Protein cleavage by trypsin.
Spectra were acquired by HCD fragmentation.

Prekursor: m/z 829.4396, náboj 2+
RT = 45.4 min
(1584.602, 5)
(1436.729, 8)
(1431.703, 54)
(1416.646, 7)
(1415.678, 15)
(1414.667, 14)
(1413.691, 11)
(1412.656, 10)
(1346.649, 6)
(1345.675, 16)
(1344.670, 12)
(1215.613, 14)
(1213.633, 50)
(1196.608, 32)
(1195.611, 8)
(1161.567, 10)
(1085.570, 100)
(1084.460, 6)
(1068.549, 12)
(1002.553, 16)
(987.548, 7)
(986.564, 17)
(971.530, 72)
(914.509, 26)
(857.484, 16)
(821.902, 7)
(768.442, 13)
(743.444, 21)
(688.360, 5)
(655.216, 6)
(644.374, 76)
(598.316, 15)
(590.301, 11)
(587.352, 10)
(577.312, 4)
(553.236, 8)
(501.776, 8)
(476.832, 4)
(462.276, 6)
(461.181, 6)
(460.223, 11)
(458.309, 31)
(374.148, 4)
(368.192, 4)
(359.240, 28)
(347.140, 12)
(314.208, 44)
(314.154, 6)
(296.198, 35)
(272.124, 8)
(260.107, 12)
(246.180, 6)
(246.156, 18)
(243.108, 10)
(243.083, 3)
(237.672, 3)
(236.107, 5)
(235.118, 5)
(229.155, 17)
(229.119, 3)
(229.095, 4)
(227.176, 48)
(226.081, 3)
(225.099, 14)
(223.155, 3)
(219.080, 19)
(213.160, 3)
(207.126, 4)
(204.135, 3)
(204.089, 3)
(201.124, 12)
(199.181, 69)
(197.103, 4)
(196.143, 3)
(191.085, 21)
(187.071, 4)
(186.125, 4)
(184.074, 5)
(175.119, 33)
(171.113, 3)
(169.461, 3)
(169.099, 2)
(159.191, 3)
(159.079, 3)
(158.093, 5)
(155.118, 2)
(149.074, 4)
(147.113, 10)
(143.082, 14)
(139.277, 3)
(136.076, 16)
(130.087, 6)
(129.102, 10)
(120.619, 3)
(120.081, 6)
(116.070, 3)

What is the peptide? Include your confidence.
IISMQNGGNVGEVLAR (prob. 99%)

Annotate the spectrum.
158.09: y1-NH3
175.12: y1
187.07: int. GE
191.09: int. SM-CO
199.18: a2
201.12: int. IS
213.16: int. VL
219.08: int. SM
227.18: b2
229.10: int. NGG
229.12: int. EV
243.11: int. QN
246.16: y2
260.11: int. MQ
296.20: b3-H2O
314.21: b3
347.14: int. SMQ
359.24: y3
374.15: int. MQN
458.31: y4
460.22: int. ISMQ
461.18: int. SMQN
587.35: y5
598.32: y12-H2O^2
644.37: y6
743.44: y7
857.48: y8
914.51: y9
971.53: y10
1068.55: y11-NH3
1085.57: y11
1195.61: y12-H2O
1196.61: y12-NH3
1213.63: y12
1344.67: y13
1345.68: y13+i
1413.69: y14-H2O
1414.67: y14-NH3
1415.68: y14-NH3+i
1431.70: y14